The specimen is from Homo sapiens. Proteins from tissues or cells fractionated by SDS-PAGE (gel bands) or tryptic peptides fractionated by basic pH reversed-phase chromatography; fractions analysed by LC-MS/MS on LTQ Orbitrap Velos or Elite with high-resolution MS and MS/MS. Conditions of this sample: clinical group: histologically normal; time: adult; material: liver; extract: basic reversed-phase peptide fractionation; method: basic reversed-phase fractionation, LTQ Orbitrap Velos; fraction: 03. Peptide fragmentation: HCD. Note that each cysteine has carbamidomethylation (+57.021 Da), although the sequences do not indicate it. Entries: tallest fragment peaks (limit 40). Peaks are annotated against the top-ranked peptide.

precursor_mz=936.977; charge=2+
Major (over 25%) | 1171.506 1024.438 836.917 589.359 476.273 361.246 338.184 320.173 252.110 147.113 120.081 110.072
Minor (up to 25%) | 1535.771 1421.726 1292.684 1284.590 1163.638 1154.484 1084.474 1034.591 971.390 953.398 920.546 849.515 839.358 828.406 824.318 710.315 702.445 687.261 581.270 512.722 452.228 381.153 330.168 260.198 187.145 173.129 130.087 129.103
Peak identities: {"y1+ +K": 147.113, "y2+ +L": 260.198, "y3+ +T": 361.246, "y4+ +D": 476.273, "y5+ +L": 589.359, "y6+ +I": 702.445, "y7+ +F": 849.515, "y8+ +A": 920.546, "y9+ +N": 1034.591, "y10+ +E": 1163.638, "y11+ +E": 1292.684, "y12+ +E": 1421.726, "y13+ +N": 1535.771, "y14++ +H": 836.917, "b3+ +SIH": 338.184, "b4+ +N": 452.228, "b5+ +E": 581.270, "b6+ +E": 710.315, "b7+ +E": 839.358, "b8+ +N": 953.398, "b9+ +A": 1024.438, "b9++": 512.722, "b10+ +F": 1171.506, "b11+ +I": 1284.590, "y1-H2O+": 129.103, "y1-NH3+": 130.087, "y14-NH3++": 828.406, "b3-H2O+": 320.173, "b10-NH3+": 1154.484, "a2+": 173.129, "internal HN": 252.110, "internal LDT": 330.168, "internal HNE": 381.153, "H immonium": 110.072, "F immonium": 120.081}
ID: SIHNEEENAFILDTLK (confidence 99%)
Elemental formula: C82H129N21O29 | Calculated monoisotopic mass: 1871.9265 Da | Bonds covered: 14 of 15 | Species: Homo sapiens | Measured neutral mass: 1871.939 Da | Order taken from the database: S1-I2